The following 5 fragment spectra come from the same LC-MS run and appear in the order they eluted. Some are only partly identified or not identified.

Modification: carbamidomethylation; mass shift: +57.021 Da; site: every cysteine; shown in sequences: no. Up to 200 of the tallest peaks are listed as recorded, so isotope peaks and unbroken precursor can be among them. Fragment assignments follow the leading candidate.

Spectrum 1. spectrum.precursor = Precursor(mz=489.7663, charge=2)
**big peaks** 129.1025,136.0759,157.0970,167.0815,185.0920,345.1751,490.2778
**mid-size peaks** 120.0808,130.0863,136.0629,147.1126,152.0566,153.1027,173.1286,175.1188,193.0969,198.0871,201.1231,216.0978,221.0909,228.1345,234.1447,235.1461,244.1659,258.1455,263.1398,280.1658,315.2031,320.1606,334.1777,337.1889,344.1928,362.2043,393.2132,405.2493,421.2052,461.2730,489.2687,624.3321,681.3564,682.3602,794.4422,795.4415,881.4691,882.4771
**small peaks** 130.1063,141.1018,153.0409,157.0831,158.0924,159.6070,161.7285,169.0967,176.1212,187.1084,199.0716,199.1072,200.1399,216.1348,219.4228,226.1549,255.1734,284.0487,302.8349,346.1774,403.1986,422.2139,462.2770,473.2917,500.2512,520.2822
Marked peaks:
147.11: y1
234.14: y2
362.20: y3
461.27: y4
624.33: y5
681.36: y6
794.44: y7
881.47: y8
185.09: b2
129.10: y1-H2O
130.09: y1-NH3
216.13: y2-H2O
344.19: y3-H2O
345.18: y3-NH3
167.08: b2-H2O
280.17: b3-H2O
337.19: b4-H2O
500.25: b5-H2O
157.10: a2
173.13: internal SL-CO
193.10: internal GY-CO
198.09: internal QS-H2O
200.14: internal VQ-CO
201.12: internal SL
216.10: internal QS
221.09: internal GY
228.13: internal VQ
235.15: internal YV-CO
258.15: internal SLG
263.14: internal YV
320.16: internal GYV
334.18: internal LGY
421.21: internal SLGY
136.08: immonium Y
130.11: y1-H2O 13C
346.18: y3-NH3 13C
462.28: y4 13C
682.36: y6 13C
795.44: y7 13C
882.48: y8 13C
Proposed sequence: PSLGYVQSK
Confidence: 99%
Elemental formula: C44H71N11O14 | Mass error: -0.2 ppm | Bond coverage: 8 of 8

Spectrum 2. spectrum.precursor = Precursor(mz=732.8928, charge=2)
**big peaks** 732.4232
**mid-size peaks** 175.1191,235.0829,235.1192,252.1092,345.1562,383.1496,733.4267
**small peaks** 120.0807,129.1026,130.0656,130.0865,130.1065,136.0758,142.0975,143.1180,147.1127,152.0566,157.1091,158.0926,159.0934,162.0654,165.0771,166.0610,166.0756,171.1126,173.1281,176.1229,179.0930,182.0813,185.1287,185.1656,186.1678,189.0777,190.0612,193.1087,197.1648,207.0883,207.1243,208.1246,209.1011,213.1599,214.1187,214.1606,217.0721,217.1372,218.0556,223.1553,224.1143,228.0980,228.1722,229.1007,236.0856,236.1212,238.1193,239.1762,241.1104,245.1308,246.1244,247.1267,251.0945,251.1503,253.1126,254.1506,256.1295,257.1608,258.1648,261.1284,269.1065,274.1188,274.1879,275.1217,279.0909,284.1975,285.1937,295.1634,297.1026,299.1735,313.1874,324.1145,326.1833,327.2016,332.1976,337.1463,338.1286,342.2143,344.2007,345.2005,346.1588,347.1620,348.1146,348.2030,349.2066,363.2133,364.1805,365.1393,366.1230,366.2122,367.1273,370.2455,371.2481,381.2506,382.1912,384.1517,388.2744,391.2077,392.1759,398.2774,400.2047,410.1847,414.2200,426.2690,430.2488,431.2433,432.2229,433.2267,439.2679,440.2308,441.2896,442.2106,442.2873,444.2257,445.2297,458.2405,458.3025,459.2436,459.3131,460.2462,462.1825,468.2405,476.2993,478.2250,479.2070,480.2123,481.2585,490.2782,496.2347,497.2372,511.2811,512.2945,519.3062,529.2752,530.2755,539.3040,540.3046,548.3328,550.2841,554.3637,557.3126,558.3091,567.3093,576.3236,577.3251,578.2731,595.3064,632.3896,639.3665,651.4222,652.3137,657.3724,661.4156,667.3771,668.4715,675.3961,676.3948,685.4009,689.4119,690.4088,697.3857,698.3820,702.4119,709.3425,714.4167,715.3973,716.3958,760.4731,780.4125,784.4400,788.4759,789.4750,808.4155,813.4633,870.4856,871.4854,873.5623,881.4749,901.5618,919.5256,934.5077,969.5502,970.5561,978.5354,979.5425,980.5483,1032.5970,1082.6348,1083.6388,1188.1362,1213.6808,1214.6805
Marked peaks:
182.08: y1
295.16: y2
432.22: y3
529.28: y4
657.37: y5
813.46: y7
870.49: y8
969.55: y9
1082.63: y10
1213.68: y11
252.11: b2
383.15: b3
496.23: b4
595.31: b5
652.31: b6
709.34: b7
808.42: b8
235.08: b2-NH3
365.14: b3-H2O
366.12: b3-NH3
478.23: b4-H2O
479.21: b4-NH3
578.27: b5-NH3
224.11: a2
468.24: a4
567.31: a5
185.17: internal LV-CO
207.12: internal PH-CO
213.16: internal LV
214.12: internal VGG
217.14: internal ML-CO
223.16: internal HL-CO
228.17: internal VK
235.12: internal PH
241.11: internal HM-CO
245.13: internal ML
251.15: internal HL
269.11: internal HM
285.19: internal GVK
313.19: internal VGGV
327.20: internal LVGG
342.21: internal GGVK
344.20: internal MLV
348.20: internal PHL
363.21: internal KPH
382.19: internal HML
476.30: internal KPHL
481.26: internal HMLV
136.08: immonium Y
186.17: internal LV-CO 13C
214.16: internal LV 13C
236.09: b2-NH3 13C
236.12: internal PH 13C
253.11: b2 13C
349.21: internal PHL 13C
367.13: b3-NH3 13C
384.15: b3 13C
433.23: y3 13C
480.21: b4-NH3 13C
497.24: b4 13C
530.28: y4 13C
871.49: y8 13C
970.56: y9 13C
1083.64: y10 13C
1214.68: y11 13C
Proposed sequence: NHMLVGGVKPHLY
Confidence: 99%
Elemental formula: C67H105N19O16S | Mass error: +0.2 ppm | Bond coverage: 11 of 12 | Source protein: Dihydroorotase (pyrC, B4EYX5) | Organism: Proteus mirabilis

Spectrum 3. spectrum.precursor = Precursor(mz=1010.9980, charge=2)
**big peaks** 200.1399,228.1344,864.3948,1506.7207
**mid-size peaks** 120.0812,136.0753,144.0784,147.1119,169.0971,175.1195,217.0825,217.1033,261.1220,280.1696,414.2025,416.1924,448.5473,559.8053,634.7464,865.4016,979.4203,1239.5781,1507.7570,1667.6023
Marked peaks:
175.12: y1
864.39: y8
979.42: y9
1239.58: y11
1506.72: y14
228.13: b2
416.19: b4
200.14: a2
169.10: internal PA
120.08: immonium F
865.40: y8 13C
Proposed sequence: NIMGVPAVFLN[Deamidated]GNEFGQGR
Confidence: 90%
Elemental formula: C89H137N25O27S | Mass error: -1.1 ppm | Bond coverage: 7 of 18 | Source protein: Alkyl hydroperoxide reductase subunit F (ahpF, B4ETU4) | Organism: Proteus mirabilis

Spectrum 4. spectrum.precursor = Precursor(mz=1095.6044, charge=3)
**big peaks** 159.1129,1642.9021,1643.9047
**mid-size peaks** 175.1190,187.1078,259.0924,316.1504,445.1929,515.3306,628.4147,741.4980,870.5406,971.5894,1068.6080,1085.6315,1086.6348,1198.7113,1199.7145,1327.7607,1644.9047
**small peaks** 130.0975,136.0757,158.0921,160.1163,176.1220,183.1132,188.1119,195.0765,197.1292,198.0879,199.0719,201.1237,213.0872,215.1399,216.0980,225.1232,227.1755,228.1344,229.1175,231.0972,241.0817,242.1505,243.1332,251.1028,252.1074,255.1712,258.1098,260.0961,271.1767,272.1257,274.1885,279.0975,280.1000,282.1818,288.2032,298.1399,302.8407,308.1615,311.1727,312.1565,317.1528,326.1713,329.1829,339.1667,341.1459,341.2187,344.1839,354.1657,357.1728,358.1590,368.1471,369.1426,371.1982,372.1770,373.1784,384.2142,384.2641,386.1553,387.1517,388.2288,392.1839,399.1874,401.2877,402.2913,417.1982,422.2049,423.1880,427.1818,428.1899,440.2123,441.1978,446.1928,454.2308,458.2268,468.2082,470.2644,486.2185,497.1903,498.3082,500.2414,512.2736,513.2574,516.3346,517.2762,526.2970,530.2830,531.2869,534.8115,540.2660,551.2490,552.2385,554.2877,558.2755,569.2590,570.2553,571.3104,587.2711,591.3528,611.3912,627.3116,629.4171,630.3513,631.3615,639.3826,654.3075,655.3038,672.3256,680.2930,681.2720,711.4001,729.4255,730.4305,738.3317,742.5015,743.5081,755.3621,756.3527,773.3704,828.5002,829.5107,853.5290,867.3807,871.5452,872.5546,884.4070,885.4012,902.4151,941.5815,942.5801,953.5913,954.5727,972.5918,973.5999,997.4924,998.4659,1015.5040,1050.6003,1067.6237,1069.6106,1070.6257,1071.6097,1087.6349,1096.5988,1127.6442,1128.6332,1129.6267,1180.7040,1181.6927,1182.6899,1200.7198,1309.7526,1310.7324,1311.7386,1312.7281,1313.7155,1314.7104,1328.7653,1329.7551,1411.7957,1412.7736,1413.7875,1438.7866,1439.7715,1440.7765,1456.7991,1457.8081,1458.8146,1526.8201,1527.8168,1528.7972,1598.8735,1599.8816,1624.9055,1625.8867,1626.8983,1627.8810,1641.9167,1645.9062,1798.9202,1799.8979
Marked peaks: no assignments
Proposed sequence: no reliable match

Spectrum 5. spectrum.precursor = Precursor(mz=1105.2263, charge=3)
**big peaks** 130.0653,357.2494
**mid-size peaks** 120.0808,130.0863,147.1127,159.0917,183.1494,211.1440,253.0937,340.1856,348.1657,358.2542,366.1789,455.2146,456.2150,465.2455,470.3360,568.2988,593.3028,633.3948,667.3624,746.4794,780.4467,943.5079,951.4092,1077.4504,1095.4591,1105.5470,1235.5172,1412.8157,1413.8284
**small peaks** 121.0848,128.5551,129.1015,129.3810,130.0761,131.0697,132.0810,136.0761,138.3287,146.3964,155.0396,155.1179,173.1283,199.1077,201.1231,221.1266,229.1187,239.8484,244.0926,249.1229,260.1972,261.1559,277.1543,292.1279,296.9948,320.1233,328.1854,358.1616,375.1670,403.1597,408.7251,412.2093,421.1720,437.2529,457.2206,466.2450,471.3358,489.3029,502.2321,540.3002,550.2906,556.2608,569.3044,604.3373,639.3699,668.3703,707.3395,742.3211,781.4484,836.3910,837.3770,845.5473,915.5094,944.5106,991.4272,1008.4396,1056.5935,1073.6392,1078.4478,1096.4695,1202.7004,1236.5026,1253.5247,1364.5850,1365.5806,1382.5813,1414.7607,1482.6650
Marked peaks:
147.11: y1
260.20: y2
357.25: y3
470.34: y4
633.39: y5
746.48: y6
845.55: y7
1073.64: y9
1202.70: y10
1412.82: y12
253.09: b2
366.18: b3
465.25: b4
593.30: b5
707.34: b6
836.39: b7
951.41: b8
1008.44: b9
1095.46: b10
1382.58: b12
129.10: y1-H2O
130.09: y1-NH3
348.17: b3-H2O
991.43: b9-NH3
1077.45: b10-H2O
1364.59: b12-H2O
437.25: a4
173.13: internal TV-CO
183.15: internal PL-CO
199.11: internal TP
201.12: internal TV
211.14: internal PL
221.13: internal FT-CO
229.12: internal DL
244.09: internal NE
249.12: internal FT
277.15: internal LY
320.12: internal N[Deamidated]GF
328.19: internal DLV
340.19: internal PLE
358.16: internal LED
375.17: internal SWT
421.17: internal N[Deamidated]GFT
455.21: internal PLED
489.30: internal LVLY
502.23: internal WTVN[Deamidated]
568.30: internal PLEDL
667.36: internal PLEDLV
120.08: immonium F
136.08: immonium Y
159.09: immonium W
121.08: immonium F 13C
358.25: y3 13C
456.22: internal PLED 13C
457.22: internal PLED 13C2
466.25: b4 13C
471.34: y4 13C
569.30: internal PLEDL 13C
668.37: internal PLEDLV 13C
1078.45: b10-H2O 13C
1096.47: b10 13C
1365.58: b12-H2O 13C
1413.83: y12 13C
Proposed sequence: HDLVQNEDGSWTVN[Deamidated]GFTPLEDLVLYIPIK
Confidence: 90%
Elemental formula: C152H229N35O48 | Mass error: +0.5 ppm | Bond coverage: 20 of 28 | Source protein: Probable transporter (PMI0653, B4ESZ2) | Organism: Proteus mirabilis

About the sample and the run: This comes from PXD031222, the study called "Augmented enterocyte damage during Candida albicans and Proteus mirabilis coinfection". Species in the dataset: Candida albicans and Proteus mirabilis HI4320. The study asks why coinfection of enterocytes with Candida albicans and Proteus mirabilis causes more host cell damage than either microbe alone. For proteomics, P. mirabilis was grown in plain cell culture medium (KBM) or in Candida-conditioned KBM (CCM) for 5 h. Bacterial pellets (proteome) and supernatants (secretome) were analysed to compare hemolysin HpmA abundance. Sample conditions: strain: HI4320; medium: KBM cell culture medium; treatment: none (unconditioned medium); time: 5 h. Proteins were subjected to digestion with trypsin. Instrument | Q Exactive HF.